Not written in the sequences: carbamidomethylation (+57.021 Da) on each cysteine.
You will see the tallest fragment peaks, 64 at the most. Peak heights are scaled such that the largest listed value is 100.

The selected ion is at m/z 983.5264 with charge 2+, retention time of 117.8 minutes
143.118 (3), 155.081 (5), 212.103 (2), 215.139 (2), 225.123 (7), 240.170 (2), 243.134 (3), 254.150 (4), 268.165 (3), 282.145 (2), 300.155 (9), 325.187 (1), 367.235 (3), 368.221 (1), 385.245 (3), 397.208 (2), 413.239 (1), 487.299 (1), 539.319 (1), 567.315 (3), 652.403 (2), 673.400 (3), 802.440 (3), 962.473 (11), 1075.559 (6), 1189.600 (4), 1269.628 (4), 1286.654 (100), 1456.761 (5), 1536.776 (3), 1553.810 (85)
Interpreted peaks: 487.299 y4; 673.400 y6 +SV; 802.440 y7 +E; 962.473 y8 +C; 1075.559 y9 +I; 1189.600 y10 +N; 1286.654 y11 +P; 1456.761 y13 +GI; 1553.810 y14 +P; 243.134 b2 +EL; 300.155 b3 +G; 413.239 b4 +I; 567.315 b6 +PG; 1269.628 y11-NH3; 1536.776 y14-NH3; 225.123 b2-H2O; 282.145 b3-H2O; 215.139 a2; 385.245 a4; 539.319 a6; 155.081 internal-PG; 212.103 internal-PN; 268.165 internal-GIP; 325.187 internal-IPN
Top hit: ELGIPGIPNICESVQIAR
Confidence in the match: confident, 99%
Mods: only the fixed ones
Formula: C85H144N24O27S
Monoisotopic mass: 1965.0353 Da
Intensity explained: 94%
Cleavages seen: 12 of 17
Precursor neutral mass: 1965.038 Da
Residues the ladder does not order: E1-L2, S13-V14, Q15-R18

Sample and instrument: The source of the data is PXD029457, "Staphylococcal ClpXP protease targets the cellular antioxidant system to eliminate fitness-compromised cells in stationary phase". This sample is of Staphylococcus aureus origin. The digest was prepared with trypsin. Mass spectrometer used: Orbitrap Fusion Lumos.